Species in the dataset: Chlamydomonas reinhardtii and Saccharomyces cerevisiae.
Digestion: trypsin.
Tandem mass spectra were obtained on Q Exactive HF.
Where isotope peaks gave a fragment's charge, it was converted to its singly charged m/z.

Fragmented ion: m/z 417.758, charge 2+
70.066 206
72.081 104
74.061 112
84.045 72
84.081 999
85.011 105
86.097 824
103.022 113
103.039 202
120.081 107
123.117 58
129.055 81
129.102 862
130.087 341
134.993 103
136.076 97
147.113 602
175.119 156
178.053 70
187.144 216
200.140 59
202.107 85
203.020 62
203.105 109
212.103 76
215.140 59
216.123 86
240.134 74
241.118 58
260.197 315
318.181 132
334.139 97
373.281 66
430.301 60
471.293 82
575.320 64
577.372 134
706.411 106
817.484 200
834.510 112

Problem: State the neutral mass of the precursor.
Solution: The value is 833.501 Da, the product of (m/z − 1.00728) and 2.

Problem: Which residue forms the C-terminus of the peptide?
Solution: K = lysine.

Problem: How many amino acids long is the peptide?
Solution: The peptide is 7 residues long.

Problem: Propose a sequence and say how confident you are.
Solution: KEFGILK
Estimated confidence: 99%

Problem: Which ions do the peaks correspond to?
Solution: {"84.045": "immonium E-H2O", "84.081": "immonium K-NH3", "86.097": "immonium L/I", "120.081": "immonium F", "129.102": "y1-H2O", "130.087": "y1-NH3", "147.113": "y1", "240.134": "b2-H2O", "241.118": "b2-NH3", "260.197": "y2", "318.181": "int(FGI)", "334.139": "int(EFG)", "373.281": "y3", "430.301": "y4", "575.320": "b5", "577.372": "y5", "706.411": "y6", "834.510": "parent"}

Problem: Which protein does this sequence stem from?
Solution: Pyruvate kinase 1 (CDC19, P00549, Saccharomyces cerevisiae), residues 468 to 474.

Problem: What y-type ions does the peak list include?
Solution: y1, y2, y3, y4, y5 and y6.

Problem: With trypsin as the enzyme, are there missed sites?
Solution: The number of missed sites is 1: after K1.

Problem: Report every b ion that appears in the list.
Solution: b5.